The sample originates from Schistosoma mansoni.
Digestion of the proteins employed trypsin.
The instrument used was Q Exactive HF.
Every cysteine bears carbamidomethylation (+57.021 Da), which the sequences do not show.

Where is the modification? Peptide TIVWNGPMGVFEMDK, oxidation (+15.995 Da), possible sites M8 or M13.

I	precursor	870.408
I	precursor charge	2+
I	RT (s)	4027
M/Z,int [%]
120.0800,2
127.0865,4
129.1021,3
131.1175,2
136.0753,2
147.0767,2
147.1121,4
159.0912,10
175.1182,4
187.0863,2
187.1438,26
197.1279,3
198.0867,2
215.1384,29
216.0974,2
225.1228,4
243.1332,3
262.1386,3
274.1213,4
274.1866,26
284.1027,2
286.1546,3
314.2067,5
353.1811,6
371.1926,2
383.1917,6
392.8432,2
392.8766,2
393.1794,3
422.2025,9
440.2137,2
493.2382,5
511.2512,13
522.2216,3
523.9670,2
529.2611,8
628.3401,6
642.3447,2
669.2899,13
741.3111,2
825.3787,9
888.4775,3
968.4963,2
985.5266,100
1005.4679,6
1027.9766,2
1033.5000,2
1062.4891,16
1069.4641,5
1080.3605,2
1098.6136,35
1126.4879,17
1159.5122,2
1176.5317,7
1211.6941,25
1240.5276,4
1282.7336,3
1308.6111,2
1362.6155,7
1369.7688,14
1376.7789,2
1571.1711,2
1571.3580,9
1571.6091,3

Take y3+ at 393.1794, y5+ at 669.2899 and y7+ at 825.3787: this evidence fits M8 and not M13. TIVWNGPM[Oxidation]GVFEMDK, with M8 as the site.

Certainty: 0.99
Fragment annotation:
* 215.1384 = b2+
* 187.1438 = a2+
* 1126.4879 = y10+
* 1062.4891 = y10-CH4SO+
* 669.2899 = y5+
* 159.0912 = imm. W
* 825.3787 = y7+
* 1362.6155 = y12-CH4SO+
* 1176.5317 = y11-CH4SO+
* 1005.4679 = y9-CH4SO+
* 314.2067 = b3+
* 1069.4641 = y9+
* 147.1121 = y1+
* 1240.5276 = y11+
* 262.1386 = y2+
* 197.1279 = b2-H2O+
* 393.1794 = y3+
* 129.1021 = y1-H2O+
* 522.2216 = y4+
* 120.0800 = imm. F
Probable second peptide in the scan: EIQSAIIPGLTEVDVR, 2+, precursor 870.48. Ions: y1+ 175.1182, b2+ 243.1332, y2+ 274.1866, b3+ 371.1926, b5+ 529.2611, b6+ 642.3447, y8+ 888.4775, y9+ 985.5266, y10+ 1098.6136, y11+ 1211.6941, y12+ 1282.7336, y13+ 1369.7688